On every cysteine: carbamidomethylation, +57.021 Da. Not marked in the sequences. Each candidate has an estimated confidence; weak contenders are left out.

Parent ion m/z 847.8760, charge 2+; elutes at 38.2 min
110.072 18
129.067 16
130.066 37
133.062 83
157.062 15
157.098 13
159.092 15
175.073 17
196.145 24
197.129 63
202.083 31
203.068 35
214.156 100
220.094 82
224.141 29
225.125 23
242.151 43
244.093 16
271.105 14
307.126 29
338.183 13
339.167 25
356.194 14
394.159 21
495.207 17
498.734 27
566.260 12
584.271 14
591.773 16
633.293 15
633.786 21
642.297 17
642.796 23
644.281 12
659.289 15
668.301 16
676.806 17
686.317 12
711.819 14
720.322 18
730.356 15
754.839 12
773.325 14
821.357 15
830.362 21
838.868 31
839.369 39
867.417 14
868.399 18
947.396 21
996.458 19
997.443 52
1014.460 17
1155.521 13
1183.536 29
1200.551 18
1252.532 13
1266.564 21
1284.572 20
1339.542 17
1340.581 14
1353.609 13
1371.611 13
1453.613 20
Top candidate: QLNSGTFHEWTSSSN
Assignment confidence: secure, 99%
PTMs: none
Elemental formula: C72H103N21O27
Explained intensity: 67%
From protein: Serpin B11 (SERPINB11, Q96P15)
Position in protein: 262-276
Species: Homo sapiens
Neutral mass: 1693.737 Da
Peak identities:
y1 133.06
y2 220.09
y3 307.13
y4 394.16
y5 495.21
y8 947.40
y11 1252.53
y13 1453.61
b2 242.15
b3 356.19
b9 1014.46
b10 1200.55
y2-H2O 202.08
y2-NH3 203.07
b2-H2O 224.14
b2-NH3 225.13
b3-H2O 338.18
b3-NH3 339.17
b6-NH3 584.27
b7-H2O 730.36
b8-H2O 867.42
b8-NH3 868.40
b9-H2O 996.46
b9-NH3 997.44
b9-H2O^2 498.73
b10-H2O^2 591.77
b11-NH3 1284.57
b11-H2O^2 642.30
b12-NH3 1371.61
a2 214.16
precursor-H2O^2 838.87
precursor-NH3^2 839.37
int. SS-H2O 157.06
int. SS 175.07
H immonium 110.07
W immonium 159.09
b11-H2O^2 isotope 642.80

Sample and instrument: Sample source (organism): Homo sapiens. How were the ions fragmented? By HCD.